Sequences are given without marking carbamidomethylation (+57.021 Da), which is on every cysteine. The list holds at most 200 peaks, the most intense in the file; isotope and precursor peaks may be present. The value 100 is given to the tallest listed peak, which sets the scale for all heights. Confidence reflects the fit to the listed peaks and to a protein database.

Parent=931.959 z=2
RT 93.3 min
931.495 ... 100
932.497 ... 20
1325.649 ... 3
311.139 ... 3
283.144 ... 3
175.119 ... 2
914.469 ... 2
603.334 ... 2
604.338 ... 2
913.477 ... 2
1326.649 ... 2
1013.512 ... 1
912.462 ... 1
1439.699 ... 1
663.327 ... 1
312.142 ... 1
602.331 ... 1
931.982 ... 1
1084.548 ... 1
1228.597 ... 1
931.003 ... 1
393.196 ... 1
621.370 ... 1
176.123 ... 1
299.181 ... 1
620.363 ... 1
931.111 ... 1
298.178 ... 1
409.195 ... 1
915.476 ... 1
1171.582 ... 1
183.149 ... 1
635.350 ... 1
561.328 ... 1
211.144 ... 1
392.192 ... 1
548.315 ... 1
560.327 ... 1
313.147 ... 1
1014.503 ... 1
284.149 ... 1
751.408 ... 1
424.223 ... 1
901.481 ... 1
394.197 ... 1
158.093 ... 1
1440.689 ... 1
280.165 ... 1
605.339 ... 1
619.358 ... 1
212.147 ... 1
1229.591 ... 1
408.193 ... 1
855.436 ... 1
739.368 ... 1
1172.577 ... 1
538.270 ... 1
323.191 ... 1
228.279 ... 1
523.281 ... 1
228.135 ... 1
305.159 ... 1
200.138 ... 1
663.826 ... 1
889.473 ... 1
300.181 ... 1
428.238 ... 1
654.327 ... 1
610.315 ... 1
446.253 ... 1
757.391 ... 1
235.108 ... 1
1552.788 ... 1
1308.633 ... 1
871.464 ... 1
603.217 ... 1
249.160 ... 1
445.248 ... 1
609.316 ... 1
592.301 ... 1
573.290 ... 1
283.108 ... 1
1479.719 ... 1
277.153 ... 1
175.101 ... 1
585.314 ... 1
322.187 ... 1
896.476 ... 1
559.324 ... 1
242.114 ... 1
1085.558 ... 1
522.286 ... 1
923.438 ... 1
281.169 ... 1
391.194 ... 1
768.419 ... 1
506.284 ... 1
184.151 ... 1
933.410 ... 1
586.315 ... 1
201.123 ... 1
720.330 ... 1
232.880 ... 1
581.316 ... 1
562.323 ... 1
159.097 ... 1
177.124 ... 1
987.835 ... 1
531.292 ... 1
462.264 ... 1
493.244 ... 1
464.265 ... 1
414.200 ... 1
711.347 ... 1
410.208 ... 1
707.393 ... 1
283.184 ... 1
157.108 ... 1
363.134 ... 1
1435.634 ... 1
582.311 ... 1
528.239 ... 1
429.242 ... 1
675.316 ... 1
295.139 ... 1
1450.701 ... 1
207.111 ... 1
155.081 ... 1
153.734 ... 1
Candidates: {"FYINPGSATGGYSPLYR": "99%"}
Molecular formula: C87H123N21O25
Theoretical neutral mass: 1861.8999 Da
Backbone bonds with an ion: 12 of 16
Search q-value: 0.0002
Protein: Vacuolar protein sorting-associated protein 29 (733048, A0A8R2HT71)
Location: 128-144
Organism: Bombyx mori
Precursor neutral mass: 1861.903 Da
Stretches of unproven order: F1-Y2, G11-Y12, P14-Y16
Identified fragments: internal-PG at 155.081, y1-H2O at 157.108, y1-NH3 at 158.093, y1 at 175.119, y1 M+1 at 176.123, internal-PL-CO at 183.149, internal-PL-CO M+1 at 184.151, internal-IN-CO at 200.138, internal-PL at 211.144, internal-IN at 228.135, internal-PGS at 242.114, internal-YI-CO at 249.160, internal-YI at 277.153, internal-SPL-H2O at 280.165, a2 at 283.144, a2 M+1 at 284.149, internal-SPL at 298.178, b2 at 311.139, b2 M+1 at 312.142, b2 M+2 at 313.147, internal-PGSAT at 414.200, b3 at 424.223, y4-NH3 at 531.292, b4 at 538.270, y4 at 548.315, y5 at 635.350, y13-H2O++ at 654.327, y13++ at 663.327, y13++ M+1 at 663.826, b6-NH3 at 675.316, y14-H2O++ at 711.347, y7 at 855.436, y8 at 912.462, parent-NH3++ at 923.438, y9 at 1013.512, y10 at 1084.548, y10 M+1 at 1085.558, y11 at 1171.582, y11 M+1 at 1172.577, y12 at 1228.597, y12 M+1 at 1229.591, y13-NH3 at 1308.633, y13 at 1325.649, y13 M+1 at 1326.649, y14 at 1439.699, y15 at 1552.788

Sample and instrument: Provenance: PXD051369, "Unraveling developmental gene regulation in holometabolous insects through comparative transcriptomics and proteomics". The sample was taken from Bombyx mori. Sample conditions: material: whole animal; time: egg, freshly laid (white); stage: egg. Protein cleavage by trypsin. Tandem mass spectra were obtained on Orbitrap Exploris 480 by means of HCD fragmentation.